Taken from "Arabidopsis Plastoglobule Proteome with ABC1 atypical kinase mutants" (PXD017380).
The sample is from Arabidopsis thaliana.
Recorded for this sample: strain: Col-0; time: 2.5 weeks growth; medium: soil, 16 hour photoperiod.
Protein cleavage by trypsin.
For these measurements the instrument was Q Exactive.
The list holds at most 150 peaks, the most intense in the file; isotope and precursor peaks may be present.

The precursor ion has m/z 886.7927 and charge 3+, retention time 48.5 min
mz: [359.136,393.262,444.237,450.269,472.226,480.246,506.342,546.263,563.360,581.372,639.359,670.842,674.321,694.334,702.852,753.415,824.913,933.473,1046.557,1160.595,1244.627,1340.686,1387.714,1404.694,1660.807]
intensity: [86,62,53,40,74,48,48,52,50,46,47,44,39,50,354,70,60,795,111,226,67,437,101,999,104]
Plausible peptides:
1. GSLPLLSLDNPFPM[+15.9949]NLPENLFGEK	0.90
Modifications: oxidation on M14 | Monoisotopic mass: 2657.3411 Da | Precursor mass error: +5.7 ppm | Share of listed intensity explained: 81% | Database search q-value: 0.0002 | Protein match: Protein TAB2 homolog, chloroplastic (ATAB2, Q9SFB3) | Location: 208-231 | Neutral mass: 2657.356 Da | Order taken from the database: G1-L6, S7-N10, P11-F12, P13-M14, P17-L20, F21-K24
Annotated peaks: y12 (1404.694), y8 (933.473), y12-CH4SO (1340.686), y12^2 (702.852), y10 (1160.595), y9 (1046.557), int(PM[+15.9949]NL) (472.226), y14^2 (824.913), y12-NH3^2 (694.334), b6-H2O (563.360), y4 (480.246), b6 (581.372), b5-H2O (450.269)